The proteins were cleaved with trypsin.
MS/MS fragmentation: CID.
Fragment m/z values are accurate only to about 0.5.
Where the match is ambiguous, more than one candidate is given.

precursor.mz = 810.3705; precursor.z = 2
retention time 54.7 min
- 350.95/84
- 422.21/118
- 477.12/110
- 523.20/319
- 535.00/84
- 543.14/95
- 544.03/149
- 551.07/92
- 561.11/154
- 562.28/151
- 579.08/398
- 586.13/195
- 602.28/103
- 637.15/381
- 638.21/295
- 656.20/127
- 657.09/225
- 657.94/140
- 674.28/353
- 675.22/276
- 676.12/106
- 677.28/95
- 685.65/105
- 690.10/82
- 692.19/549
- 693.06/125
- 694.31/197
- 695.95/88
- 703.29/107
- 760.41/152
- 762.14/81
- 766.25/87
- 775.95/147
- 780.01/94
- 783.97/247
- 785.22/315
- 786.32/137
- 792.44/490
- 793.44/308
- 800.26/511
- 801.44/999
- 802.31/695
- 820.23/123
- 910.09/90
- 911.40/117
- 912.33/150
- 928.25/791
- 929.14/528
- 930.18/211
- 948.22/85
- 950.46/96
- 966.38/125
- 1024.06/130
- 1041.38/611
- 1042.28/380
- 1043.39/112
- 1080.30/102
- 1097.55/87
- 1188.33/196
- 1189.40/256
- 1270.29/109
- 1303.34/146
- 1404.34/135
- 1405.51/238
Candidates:
1. TNTDFLQYNGDGFK [99%]
Modified residues: none; Monoisotopic mass: 1618.7264 Da; Precursor error: +0.1 ppm; Stretches of unproven order: T1-T3, G10-D11, G12-K14
Assignments:
ion	m/z
prec-H2O 2+	801.44
y8	928.25
y9	1041.38
b6	692.19
y8 isotope	929.14
y7	800.26
b5	579.08
y6	637.15
y9 isotope	1042.28
b6-H2O	674.28
y5	523.20
y10	1188.33
b5-H2O	561.11
y11	1303.34
b8-NH3	966.38
b6 isotope	693.06
b7	820.23
b9-NH3	1080.30
a5	551.07
y3	350.95